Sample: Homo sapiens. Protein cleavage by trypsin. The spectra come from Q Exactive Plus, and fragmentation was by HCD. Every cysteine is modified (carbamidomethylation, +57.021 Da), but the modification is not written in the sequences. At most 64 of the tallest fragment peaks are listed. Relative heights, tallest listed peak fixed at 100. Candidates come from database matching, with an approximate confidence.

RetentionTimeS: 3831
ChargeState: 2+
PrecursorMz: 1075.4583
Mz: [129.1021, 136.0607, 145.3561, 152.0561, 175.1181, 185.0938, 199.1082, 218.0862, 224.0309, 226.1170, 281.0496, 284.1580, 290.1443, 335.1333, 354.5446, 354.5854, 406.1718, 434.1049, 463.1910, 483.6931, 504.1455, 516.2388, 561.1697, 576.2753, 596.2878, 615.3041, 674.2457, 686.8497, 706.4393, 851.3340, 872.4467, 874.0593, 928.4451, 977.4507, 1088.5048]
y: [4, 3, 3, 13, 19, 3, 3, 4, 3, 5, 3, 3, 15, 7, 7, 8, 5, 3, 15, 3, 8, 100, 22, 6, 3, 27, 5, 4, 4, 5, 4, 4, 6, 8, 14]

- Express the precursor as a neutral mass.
  It comes to 2148.902 Da, via (m/z − 1.00728) × 2.

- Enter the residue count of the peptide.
  Its length is 20 residues.

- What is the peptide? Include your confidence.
  * [-17.0265]-QPS[+79.9663]GAGLCDISEGTVVPEDR - 99%

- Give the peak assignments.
  y1: 175.12
y2: 290.14
b4-H3PO4: 335.13
b5-H3PO4: 406.17
b6-H3PO4: 463.19
b5: 504.15
y4: 516.24
b6: 561.17
b7-H3PO4: 576.28
y5: 615.30
b7: 674.25
b9-H3PO4: 851.33
y8: 872.45
y10: 1088.50

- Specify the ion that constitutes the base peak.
  The peak at m/z 516.2388 is the ion y4, which here means the last 4 residues (PEDR), charge 1+.